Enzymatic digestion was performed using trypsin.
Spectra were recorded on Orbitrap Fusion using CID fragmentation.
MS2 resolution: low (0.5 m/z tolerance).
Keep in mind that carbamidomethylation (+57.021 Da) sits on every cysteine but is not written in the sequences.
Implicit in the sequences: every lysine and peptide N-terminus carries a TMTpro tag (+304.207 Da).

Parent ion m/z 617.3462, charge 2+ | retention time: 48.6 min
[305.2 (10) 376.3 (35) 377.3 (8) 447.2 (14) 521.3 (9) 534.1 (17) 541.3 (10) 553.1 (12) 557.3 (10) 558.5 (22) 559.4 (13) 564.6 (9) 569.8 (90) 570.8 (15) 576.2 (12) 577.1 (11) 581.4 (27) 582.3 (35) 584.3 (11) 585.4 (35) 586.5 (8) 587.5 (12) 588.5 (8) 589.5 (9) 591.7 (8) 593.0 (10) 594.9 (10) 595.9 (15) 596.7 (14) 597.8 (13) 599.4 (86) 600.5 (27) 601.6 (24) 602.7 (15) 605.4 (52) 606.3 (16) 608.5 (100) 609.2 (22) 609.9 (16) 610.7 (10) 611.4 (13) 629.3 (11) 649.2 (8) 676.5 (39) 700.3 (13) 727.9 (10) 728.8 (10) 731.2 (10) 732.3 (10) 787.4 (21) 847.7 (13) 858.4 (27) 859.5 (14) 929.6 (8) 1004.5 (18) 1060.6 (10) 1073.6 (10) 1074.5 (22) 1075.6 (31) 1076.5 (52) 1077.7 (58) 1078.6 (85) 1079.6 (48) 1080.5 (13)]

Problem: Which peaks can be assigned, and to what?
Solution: 558.5 = y6, 629.3 = y7, 700.3 = y8, 787.4 = y9, 858.4 = y10, 376.3 = b1, 447.2 = b2, 605.4 = b4, 676.5 = b5, 587.5 = b4-H2O, 608.5 = p-H2O 2+, 377.3 = b1 iso1, 606.3 = b4 iso1, 859.5 = y10 iso1

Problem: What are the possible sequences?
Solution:
* AASAAPASGAR (0.99)

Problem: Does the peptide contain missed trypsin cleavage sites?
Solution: None.